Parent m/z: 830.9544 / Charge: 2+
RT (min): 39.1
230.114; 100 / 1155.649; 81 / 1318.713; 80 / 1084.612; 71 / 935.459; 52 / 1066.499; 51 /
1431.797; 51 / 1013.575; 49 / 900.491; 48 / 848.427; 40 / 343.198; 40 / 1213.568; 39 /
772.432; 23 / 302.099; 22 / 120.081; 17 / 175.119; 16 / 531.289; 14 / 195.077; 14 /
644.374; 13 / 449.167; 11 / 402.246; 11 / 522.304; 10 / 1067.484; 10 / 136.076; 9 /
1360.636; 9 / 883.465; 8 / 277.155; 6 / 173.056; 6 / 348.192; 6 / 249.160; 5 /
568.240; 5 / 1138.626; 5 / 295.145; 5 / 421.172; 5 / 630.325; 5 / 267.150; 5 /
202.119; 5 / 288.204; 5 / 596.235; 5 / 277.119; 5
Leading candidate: TQLYAALQQIENLR
Est. probability: 99%
Competing matches: nothing close
Formula: C73H121N21O23; Calculated monoisotopic mass: 1659.8944 Da; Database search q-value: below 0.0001; Species: Homo sapiens; Observed mass: 1659.894 Da
Marked peaks: {"immonium Y": 136.08, "y1": 175.12, "a2": 202.12, "b2": 230.11, "internal-LY-CO": 249.16, "internal-LY": 277.16, "y2": 288.20, "b3": 343.20, "internal-LYA": 348.19, "y3": 402.25, "y4": 531.29, "b6-H2O": 630.33, "y5": 644.37, "y6": 772.43, "y7-NH3": 883.47, "y7": 900.49, "y8": 1013.58, "y9": 1084.61, "y10-NH3": 1138.63, "y10": 1155.65, "y11": 1318.71, "y12": 1431.80}

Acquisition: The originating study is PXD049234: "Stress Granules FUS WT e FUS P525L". Source organism: Homo sapiens. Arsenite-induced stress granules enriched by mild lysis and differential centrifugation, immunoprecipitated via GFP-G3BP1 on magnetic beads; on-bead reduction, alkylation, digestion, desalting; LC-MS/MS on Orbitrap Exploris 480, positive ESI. Protease: trypsin. The peptide ions were fragmented by HCD; the mass spectrometer was Orbitrap Exploris 480.